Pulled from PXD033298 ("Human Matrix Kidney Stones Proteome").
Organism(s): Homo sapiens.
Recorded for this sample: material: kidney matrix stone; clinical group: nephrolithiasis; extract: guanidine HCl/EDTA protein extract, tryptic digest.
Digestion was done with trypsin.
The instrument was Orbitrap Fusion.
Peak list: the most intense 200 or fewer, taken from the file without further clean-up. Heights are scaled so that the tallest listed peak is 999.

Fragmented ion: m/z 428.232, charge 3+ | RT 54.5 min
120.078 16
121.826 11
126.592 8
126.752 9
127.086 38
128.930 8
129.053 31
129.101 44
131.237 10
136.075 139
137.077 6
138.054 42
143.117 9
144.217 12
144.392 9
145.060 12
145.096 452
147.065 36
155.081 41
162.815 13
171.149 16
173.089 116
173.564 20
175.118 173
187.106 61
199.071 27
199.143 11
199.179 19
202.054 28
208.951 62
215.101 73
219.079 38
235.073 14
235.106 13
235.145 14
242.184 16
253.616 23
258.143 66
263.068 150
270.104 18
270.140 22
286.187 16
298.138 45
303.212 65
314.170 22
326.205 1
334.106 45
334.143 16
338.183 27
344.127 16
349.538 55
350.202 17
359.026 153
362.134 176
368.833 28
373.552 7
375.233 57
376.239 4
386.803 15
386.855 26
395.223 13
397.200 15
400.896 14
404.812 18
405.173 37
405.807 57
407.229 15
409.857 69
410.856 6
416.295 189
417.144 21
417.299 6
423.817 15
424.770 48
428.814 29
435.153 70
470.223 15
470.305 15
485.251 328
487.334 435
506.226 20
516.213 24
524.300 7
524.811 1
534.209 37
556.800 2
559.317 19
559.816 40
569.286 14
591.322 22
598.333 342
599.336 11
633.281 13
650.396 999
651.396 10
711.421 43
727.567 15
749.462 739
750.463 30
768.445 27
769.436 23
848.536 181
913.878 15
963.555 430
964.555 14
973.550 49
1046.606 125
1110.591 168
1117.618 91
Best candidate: TAM[Oxidation]DVVYALKR [99%]
Molecular formula: C56H95N15O17S
Calculated mass: 1281.6751 Da
Matched intensity: 68%
Cleavages seen: 10 of 10
Taxon: Homo sapiens
Precursor neutral mass: 1281.674 Da
Order taken from the database: none
Fragment ions: imm. Y (136.075) | imm. Y M+1 (137.077) | a2+ (145.096) | b2-H2O+ (155.081) | int(VV-CO) (171.149) | b2+ (173.089) | y1+ (175.118) | int(DV-CO) (187.106) | int(VV) (199.143) | int(DV) (215.101) | int(AM[Oxidation]) (219.079) | int(M[Oxidation]D-CO) (235.073) | int(YA) (235.106) | int(LK) (242.184) | int(M[Oxidation]D) (263.068) | y2-NH3+ (286.187) | y2+ (303.212) | int(DVV) (314.170) | int(AM[Oxidation]D) (334.106) | int(M[Oxidation]DV) (362.134) | y6++ (375.233) | y3+ (416.295) | b4-H2O+ (417.144) | y3+ M+1 (417.299) | y7++ (424.770) | b4+ (435.153) | b5-CH4SO+ (470.223) | y4-NH3+ (470.305) | y4+ (487.334) | b5-H2O+ (516.213) | y10-CH4SO++ (559.317) | b6-CH4SO+ (569.286) | y10++ (591.322) | b6+ (633.281) | y5+ (650.396) | y5+ M+1 (651.396) | y6+ (749.462) | y6+ M+1 (750.463) | y7+ (848.536) | y8+ (963.555) | y8+ M+1 (964.555) | y9+ (1110.591)